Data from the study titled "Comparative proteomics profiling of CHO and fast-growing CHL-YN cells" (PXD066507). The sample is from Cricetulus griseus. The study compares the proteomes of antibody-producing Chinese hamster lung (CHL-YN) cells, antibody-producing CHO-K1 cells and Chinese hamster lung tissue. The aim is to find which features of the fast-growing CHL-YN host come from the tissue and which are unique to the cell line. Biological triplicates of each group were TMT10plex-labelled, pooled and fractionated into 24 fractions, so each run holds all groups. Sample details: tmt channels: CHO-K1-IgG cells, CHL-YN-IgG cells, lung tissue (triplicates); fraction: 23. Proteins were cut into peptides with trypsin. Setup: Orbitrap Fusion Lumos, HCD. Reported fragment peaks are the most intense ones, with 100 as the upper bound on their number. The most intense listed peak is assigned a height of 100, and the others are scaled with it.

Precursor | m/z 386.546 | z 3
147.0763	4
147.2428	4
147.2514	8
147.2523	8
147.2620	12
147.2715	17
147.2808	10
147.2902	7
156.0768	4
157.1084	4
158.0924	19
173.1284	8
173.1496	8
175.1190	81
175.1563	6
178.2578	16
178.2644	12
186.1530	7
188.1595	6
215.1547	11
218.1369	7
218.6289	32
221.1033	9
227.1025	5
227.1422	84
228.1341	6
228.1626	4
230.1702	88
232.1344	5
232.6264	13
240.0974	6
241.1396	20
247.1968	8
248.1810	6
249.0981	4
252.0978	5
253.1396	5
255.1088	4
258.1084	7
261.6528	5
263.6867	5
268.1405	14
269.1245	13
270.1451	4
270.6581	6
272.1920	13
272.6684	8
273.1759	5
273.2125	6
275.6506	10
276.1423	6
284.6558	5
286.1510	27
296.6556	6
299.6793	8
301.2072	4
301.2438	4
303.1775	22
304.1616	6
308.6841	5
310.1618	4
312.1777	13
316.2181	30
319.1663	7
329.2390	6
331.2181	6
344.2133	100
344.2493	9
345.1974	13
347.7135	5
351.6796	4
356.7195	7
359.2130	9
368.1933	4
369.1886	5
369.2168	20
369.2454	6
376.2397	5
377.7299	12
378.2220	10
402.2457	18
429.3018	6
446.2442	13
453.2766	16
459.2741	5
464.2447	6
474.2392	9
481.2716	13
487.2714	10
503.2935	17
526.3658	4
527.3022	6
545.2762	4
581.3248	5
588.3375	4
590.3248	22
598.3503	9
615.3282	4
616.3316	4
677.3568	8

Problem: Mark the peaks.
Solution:
ion	m/z
y_1-H2O+	157.1084
y_1-NH3+	158.0924
y_1+	175.1190
tag ion	230.1702
b_2-H2O++	232.1344
b_2-NH3++	232.6264
b_2++	241.1396
b_3-H2O++	275.6506
b_3-NH3++	276.1423
b_3++	284.6558
y_2-NH3+	286.1510
y_2+	303.1775
a_1+	316.2181
b_4-H2O++	319.1663
b_1+	344.2133
y_3+	402.2457
a_2+	453.2766
b_2-NH3+	464.2447
b_2+	481.2716
y_4+	503.2935
y_5+	590.3248
y_6+	677.3568

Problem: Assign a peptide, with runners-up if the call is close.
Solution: [TMT6plex]-NHSSTVQR (99%)

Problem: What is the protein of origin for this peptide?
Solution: Inositol 1,4,5-trisphosphate receptor (Itpr2, A0A9J7GKX5), residues 1566 to 1573; it is shared, with other genes numbering 2.

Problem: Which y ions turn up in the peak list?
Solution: y1, y2, y3, y4, y5 and y6.

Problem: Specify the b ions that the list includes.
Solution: b1, b2 and b3.